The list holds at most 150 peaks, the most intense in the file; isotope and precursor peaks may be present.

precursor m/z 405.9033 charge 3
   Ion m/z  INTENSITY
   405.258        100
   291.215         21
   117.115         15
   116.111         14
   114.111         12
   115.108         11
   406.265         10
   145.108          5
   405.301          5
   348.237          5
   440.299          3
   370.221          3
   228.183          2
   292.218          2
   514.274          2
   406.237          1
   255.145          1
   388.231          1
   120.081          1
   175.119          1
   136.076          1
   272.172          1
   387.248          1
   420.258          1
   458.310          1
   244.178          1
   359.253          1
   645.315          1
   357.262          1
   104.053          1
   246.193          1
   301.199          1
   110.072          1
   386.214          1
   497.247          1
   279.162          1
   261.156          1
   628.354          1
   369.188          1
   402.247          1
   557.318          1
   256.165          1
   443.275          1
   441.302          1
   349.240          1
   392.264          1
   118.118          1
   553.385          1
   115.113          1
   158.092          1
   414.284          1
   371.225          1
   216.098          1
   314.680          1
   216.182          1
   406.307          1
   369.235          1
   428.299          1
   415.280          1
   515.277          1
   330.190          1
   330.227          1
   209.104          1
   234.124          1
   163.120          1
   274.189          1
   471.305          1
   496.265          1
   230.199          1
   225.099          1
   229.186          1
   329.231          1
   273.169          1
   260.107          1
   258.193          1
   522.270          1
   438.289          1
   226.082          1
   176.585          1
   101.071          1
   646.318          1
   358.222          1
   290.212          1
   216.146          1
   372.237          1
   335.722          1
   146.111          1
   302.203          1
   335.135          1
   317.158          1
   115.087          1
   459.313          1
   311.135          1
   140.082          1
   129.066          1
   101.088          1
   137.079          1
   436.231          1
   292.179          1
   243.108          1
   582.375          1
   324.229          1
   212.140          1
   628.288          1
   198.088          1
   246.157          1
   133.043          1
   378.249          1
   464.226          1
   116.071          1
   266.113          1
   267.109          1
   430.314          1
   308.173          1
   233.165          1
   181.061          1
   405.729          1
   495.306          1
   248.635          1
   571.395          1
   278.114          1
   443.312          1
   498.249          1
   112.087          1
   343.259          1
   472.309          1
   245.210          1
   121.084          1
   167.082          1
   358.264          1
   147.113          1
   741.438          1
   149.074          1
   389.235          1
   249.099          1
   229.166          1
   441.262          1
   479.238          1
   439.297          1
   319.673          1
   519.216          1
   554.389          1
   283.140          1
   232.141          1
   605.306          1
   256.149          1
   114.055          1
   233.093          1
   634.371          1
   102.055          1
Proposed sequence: [iTRAQ4plex]-VITIMQNPR
How sure: 99%
Other contenders: none
Matched intensity: 30%; Backbone bonds with an ion: 8 of 8; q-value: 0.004; Order taken from the database: none
Annotated peaks: 175.119 = y1+ | 272.172 = y2+ | 386.214 = y3+ | 514.274 = y4+ | 645.315 = y5+ | 244.178 = b1+ | 357.262 = b2+ | 458.310 = b3+ | 571.395 = b4+ | 158.092 = y1-NH3+ | 255.145 = y2-NH3+ | 369.188 = y3-NH3+ | 496.265 = y4-H2O+ | 497.247 = y4-NH3+ | 628.288 = y5-NH3+ | 440.299 = b3-H2O+ | 553.385 = b4-H2O+ | 216.182 = a1+ | 430.314 = a3+ | 101.071 = Imm-Q | 104.053 = Imm-M | 112.087 = Imm-R-NH3 | 145.108 = tag ion | 114.111 = tag reporter | 115.108 = tag reporter | 115.113 = tag reporter | 116.111 = tag reporter | 117.115 = tag reporter | 118.118 = tag reporter iso1 | 146.111 = tag ion iso1 | 256.149 = y2-NH3+ iso1 | 358.264 = b2+ iso1 | 441.302 = b3-H2O+ iso1 | 459.313 = b3+ iso1 | 498.249 = y4-NH3+ iso1 | 515.277 = y4+ iso1 | 554.389 = b4-H2O+ iso1 | 646.318 = y5+ iso1

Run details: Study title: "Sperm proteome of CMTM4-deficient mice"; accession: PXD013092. The biological material was derived from Mus musculus. Conditions of this sample: material: sperm; itraq mix: Cmtm4 knockout and wild type. Protein cleavage by trypsin. Measurements were performed with Q Exactive as the instrument.